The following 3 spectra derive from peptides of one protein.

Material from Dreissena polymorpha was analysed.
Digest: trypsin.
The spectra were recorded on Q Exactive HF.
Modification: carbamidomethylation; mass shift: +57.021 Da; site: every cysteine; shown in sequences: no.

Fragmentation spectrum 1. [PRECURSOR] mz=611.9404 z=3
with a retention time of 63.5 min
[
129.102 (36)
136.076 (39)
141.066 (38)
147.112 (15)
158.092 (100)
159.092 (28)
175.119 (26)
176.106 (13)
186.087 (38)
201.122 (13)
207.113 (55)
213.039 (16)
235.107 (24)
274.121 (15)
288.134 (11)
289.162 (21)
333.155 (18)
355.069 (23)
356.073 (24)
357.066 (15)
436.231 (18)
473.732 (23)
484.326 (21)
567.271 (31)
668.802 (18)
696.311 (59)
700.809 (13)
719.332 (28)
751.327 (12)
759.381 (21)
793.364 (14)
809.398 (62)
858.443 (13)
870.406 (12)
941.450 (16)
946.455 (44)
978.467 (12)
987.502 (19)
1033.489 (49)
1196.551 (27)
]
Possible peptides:
- NAFTGM[Oxidation]YSHLEMFGGR	0.99
Annotation: a2 (158.092), y7 (809.398), y6 (696.311), y9 (1033.489), y8 (946.455), immonium Y (136.076), b2 (186.087), y5 (567.271), y13-CH4SO++ (719.332), y10 (1196.551), y1 (175.119), y8++ (473.732), y3 (289.162), b3 (333.155), y4 (436.231), y12++ (700.809), y13++ (751.327)

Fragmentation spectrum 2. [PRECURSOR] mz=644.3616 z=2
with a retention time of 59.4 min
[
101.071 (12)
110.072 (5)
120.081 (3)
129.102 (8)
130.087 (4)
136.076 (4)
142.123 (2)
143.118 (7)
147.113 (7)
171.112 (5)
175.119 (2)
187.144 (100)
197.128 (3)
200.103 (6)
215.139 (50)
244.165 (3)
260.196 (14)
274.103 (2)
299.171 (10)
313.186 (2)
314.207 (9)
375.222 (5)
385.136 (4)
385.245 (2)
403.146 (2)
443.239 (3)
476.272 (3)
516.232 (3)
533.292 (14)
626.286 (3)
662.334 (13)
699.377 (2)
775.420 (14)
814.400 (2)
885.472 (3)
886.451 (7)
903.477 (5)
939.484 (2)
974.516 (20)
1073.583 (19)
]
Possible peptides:
- TIVAQIEGTDLK	0.99
Annotation: a2 (187.144), b2 (215.139), y9 (974.516), y10 (1073.583), y5 (533.292), y2 (260.196), y7 (775.420), y6 (662.334), immonium Q (101.071), VAQ internal (299.171), b3 (314.207), y1-H2O (129.102), y8-NH3 (886.451), y1 (147.113), VA-CO internal (143.118), AQ internal (200.103), y8 (903.477), VA internal (171.112), y3 (375.222), y1-NH3 (130.087), y4 (476.272), y8-H2O (885.472), b2-H2O (197.128), y8-H2O++ (443.239), AQI internal (313.186), GTD internal (274.103), EGTD internal (403.146), b4 (385.245)

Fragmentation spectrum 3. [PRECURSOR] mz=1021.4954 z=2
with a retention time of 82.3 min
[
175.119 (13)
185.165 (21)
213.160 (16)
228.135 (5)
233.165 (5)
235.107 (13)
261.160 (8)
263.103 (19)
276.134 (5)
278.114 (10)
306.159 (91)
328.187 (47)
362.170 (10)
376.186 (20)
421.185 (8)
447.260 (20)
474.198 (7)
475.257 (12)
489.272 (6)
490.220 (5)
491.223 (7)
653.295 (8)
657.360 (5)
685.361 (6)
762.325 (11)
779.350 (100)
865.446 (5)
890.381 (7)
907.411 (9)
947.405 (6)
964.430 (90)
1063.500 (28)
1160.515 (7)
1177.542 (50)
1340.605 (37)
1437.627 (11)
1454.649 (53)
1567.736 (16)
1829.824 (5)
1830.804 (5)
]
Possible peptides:
- LVDFLNYNVGQPNFDMR	0.99
Annotation: y6 (779.350), y2 (306.159), y8 (964.430), y12 (1454.649), y10 (1177.542), b3 (328.187), y11 (1340.605), y9 (1063.500), a2 (185.165), DFL internal (376.186), a4 (447.260), DF internal (263.103), b2 (213.160), y13 (1567.736), DF-CO internal (235.107), y1 (175.119), b4 (475.257), y6-NH3 (762.325), y12-NH3 (1437.627), NY internal (278.114), VDF internal (362.170), y7 (907.411), y3 (421.185), FL internal (261.160), PNFD internal (474.198), y7-NH3 (890.381), NYNV internal (491.223), y10-NH3 (1160.515), y8-NH3 (947.405), b6-NH3 (685.361), y15 (1829.824), FL-CO internal (233.165), LN internal (228.135), b7 (865.446)

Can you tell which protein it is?
Choice-of-anchor I domain-containing protein (DPMN_115196, A0A9D4KM07).

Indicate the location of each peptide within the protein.
LVDFLNYNVGQPNFDMR (204-220), TIVAQIEGTDLK (358-369), NAFTGMYSHLEMFGGR (390-405).

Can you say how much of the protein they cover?
They cover 45 of 575 residues (8%).